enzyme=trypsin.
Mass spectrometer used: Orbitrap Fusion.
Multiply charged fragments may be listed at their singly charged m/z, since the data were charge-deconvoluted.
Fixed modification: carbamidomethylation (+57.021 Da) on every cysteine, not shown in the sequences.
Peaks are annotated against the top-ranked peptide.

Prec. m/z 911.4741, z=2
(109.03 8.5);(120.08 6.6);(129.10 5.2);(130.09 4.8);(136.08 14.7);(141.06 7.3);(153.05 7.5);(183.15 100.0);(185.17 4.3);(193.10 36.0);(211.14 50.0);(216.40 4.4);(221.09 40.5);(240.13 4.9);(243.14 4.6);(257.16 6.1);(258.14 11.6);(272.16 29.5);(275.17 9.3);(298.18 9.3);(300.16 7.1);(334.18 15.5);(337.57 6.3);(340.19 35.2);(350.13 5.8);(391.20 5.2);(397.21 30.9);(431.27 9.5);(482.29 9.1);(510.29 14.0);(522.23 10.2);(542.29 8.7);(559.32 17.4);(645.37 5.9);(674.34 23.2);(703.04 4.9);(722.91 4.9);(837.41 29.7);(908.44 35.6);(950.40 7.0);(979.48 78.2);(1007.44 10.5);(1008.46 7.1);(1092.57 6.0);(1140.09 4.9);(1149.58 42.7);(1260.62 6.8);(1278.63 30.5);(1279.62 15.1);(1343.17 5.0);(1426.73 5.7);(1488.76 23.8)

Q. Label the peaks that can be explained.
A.
275.17  y2 +QK
431.27  y4 +GV
559.32  y5 +Q
674.34  y6 +D
837.41  y7 +Y
908.44  y8 +A
979.48  y9 +A
1092.57  y10 +I
1149.58  y11 +G
1278.63  y12 +E
1488.76  y14 +PI
221.09  b2 +GY
334.18  b3 +L
129.10  y1-H2O
130.09  y1-NH3
257.16  y2-H2O
258.14  y2-NH3
542.29  y5-NH3
1260.62  y12-H2O
193.10  a2
183.15  int. LP-CO
211.14  int. LP
243.14  int. IE
300.16  int. IEG
340.19  int. PIE
397.21  int. PIEG
510.29  int. PIEGI
136.08  immonium Y

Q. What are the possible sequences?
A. GYLPIEGIAAYDQGVQK - 0.99

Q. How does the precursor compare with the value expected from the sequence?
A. Calc. m/z 911.4727, error +1.5 ppm.